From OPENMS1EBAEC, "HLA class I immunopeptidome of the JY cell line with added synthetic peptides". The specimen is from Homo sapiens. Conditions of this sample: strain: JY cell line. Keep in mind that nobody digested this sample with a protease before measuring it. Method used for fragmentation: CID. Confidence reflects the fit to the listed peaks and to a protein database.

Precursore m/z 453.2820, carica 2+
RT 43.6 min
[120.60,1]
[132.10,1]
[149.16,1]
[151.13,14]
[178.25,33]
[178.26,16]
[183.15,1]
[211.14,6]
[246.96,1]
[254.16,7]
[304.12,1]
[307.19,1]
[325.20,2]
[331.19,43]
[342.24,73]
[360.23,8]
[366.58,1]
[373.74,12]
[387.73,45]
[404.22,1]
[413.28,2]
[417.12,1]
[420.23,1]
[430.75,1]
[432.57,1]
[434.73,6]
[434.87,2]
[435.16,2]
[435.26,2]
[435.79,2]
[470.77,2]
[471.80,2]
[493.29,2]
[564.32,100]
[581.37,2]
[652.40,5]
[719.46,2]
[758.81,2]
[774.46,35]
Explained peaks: 132.10 = y1 +L, 342.24 = y3 +PL, 413.28 = y4 +A, 581.37 = y6 +PA, 652.40 = y7 +A, 254.16 = b2 +RP, 325.20 = b3 +A, 493.29 = b5 +PA, 564.32 = b6 +A, 331.19 = b7^2 +P, 774.46 = b8 +L, 387.73 = b8^2, 307.19 = b3-H2O, 183.15 = int PL-CO, 211.14 = int PL
Call: RPAPAAPLL
Probability: 0.99
Close rivals: -
Formula: C42H72N12O10
Theoretical neutral mass: 904.5494 Da
Precursor mass error: +0.0 ppm
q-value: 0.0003
Source protein: Zinc finger protein 385A (ZNF385A, Q96PM9)
Protein positions: 349-357
Neutral mass: 904.549 Da
Order taken from the database: R1-P2, P4-A5